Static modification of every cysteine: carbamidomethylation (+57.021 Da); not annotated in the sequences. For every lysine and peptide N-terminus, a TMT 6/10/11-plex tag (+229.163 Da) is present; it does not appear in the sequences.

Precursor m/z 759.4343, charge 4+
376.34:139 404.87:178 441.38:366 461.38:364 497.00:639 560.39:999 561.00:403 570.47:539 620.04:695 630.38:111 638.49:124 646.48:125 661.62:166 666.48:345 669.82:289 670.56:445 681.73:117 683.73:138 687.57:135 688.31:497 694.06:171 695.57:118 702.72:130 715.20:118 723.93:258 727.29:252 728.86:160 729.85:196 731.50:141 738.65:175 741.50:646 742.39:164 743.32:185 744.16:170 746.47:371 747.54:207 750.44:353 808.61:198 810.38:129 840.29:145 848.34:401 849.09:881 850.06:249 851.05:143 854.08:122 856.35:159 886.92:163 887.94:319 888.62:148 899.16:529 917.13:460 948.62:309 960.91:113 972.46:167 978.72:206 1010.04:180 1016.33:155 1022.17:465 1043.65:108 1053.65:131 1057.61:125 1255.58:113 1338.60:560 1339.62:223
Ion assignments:
m/z 727.29: y6+
m/z 856.35: y7+ +E
m/z 1338.60: y12+
m/z 669.82: y12++
m/z 848.34: y13++ +K
m/z 899.16: y14++ +T
m/z 948.62: y15++ +V
m/z 1022.17: y16++ +F
m/z 1057.61: y17++ +A
m/z 743.32: y18+++ +L
m/z 695.57: b5+
m/z 808.61: b6+ +L
m/z 888.62: b13-H2O++
m/z 1339.62: y12+ 13C
Top candidate: ALAPLLLAFVTKPNSALESCSFAR (prob. 0.90)
Chemical formula: C133[13C]8H230N32[15N]2O37S | Theoretical neutral mass: 3033.7091 Da | Precursor mass error: -0.3 ppm | Cleavages seen: 10 of 23 | From protein: Ran GTPase-activating protein 1 (RANGAP1, P46060) | Observed mass: 3033.708 Da

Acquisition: Organism: Homo sapiens. The protein sample was treated with trypsin for digestion. Spectra were recorded on Orbitrap Fusion Lumos using CID fragmentation. Fragment tolerance: 0.5 m/z.